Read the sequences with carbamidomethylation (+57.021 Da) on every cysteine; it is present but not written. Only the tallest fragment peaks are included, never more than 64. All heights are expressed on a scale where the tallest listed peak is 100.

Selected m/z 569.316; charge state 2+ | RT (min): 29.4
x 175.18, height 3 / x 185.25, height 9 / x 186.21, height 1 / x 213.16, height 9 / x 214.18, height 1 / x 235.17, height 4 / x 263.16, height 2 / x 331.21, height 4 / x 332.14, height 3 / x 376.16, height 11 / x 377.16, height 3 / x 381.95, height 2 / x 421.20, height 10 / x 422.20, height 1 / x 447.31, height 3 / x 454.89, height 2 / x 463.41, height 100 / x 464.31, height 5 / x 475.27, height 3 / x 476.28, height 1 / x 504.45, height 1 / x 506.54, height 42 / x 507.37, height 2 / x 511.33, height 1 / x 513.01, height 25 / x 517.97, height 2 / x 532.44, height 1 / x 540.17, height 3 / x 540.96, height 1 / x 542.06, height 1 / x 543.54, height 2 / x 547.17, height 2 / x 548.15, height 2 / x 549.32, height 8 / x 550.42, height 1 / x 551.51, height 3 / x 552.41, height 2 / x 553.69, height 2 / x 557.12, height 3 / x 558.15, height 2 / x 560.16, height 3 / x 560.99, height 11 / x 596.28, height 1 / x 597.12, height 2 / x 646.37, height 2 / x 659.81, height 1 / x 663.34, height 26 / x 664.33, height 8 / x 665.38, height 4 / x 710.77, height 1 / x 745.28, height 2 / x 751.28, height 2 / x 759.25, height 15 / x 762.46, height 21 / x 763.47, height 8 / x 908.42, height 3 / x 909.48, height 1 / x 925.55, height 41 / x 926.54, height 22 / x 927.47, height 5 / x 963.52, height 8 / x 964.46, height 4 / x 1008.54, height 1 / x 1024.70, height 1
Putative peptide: IVYVNKMDR
Estimated probability: 50%
Other contenders: LVYVNKMDR (50%)
Mass alone cannot separate the I and L versions.
Interpreted peaks (best match):
m/z 175.18: y1
m/z 185.25: a2
m/z 213.16: b2
m/z 376.16: b3
m/z 377.16: b3 M+1
m/z 421.20: y3
m/z 422.20: y3 M+1
m/z 447.31: a4
m/z 463.41: y7(2+)
m/z 475.27: b4
m/z 476.28: b4 M+1
m/z 513.01: y8(2+)
m/z 549.32: y4
m/z 550.42: y4 M+1
m/z 663.34: y5
m/z 664.33: y5 M+1
m/z 762.46: y6
m/z 763.47: y6 M+1
m/z 908.42: y7-NH3
m/z 909.48: y7-NH3 M+1
m/z 925.55: y7
m/z 926.54: y7 M+1
m/z 963.52: b8
m/z 964.46: b8 M+1

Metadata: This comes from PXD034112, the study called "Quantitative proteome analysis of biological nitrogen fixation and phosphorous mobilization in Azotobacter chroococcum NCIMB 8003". The sample: organism: Azotobacter chroococcum; strain: NCIMB 8003; material: cells. enzyme=trypsin. Instrument: Orbitrap Fusion (fragmentation by CID). Fragment tolerance: 0.5 m/z.